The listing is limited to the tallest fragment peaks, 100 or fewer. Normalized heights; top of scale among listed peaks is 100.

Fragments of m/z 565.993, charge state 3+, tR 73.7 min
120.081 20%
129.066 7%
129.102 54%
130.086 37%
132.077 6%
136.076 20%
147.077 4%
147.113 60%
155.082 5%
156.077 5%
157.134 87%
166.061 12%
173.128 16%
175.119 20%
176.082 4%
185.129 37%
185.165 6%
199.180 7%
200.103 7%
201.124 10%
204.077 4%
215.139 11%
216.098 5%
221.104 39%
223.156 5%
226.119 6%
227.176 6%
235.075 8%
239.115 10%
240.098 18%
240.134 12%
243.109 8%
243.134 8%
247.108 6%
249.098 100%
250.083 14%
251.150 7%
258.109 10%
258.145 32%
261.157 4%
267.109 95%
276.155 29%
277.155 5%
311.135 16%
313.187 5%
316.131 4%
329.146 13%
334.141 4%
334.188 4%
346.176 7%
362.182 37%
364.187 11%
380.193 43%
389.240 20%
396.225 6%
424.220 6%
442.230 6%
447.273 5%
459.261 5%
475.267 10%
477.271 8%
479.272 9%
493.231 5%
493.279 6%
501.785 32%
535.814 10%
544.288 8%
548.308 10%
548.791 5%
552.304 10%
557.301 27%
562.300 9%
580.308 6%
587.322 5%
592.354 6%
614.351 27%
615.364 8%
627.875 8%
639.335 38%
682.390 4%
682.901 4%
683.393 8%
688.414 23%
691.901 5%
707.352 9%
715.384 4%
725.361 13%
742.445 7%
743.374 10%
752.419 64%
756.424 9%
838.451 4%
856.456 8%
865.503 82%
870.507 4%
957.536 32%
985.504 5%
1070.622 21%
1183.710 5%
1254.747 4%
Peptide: ALEQAIISQKPQLEK
Reliability: very strong
Next best: n/a
Modifications: none | Formula: C75H130N20O24 | Cleavages seen: 12 of 14 | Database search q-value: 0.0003 | Protein: Tyrosine-protein kinase SYK (SYK, P43405) | Position in protein: 142-156 | Organism: Homo sapiens | Observed mass: 1694.957 Da | Order taken from the database: A1-L2, P11-Q12
Assigned peaks:
129.102	y1-18
130.086	y1-17
147.113	y1
157.134	a2
185.129	b2
258.145	y2-18
276.155	y2
311.135	internal EQA-18
313.187	internal QAI
329.146	internal EQA
389.240	y3
424.220	b4-18
442.230	b4
479.272	y8^2+
535.814	y9^2+
592.354	y10^2+
614.351	y5
627.875	y11^2+
682.901	y12-18^2+
683.393	y12-17^2+
691.901	y12^2+
742.445	y6
756.424	y13^2+
870.507	y7
957.536	y8
1070.622	y9
1183.710	y10
1254.747	y11

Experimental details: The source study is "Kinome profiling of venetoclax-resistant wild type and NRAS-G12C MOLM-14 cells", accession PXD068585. Biological source: Homo sapiens. Sample details: strain: MOLM-14; material: cells; genotype: NRAS G12C; extract: multiplexed kinase inhibitor bead enrichment. Proteins were proteolysed with trypsin. Peptides were fragmented with HCD and the spectra were recorded on Q Exactive HF.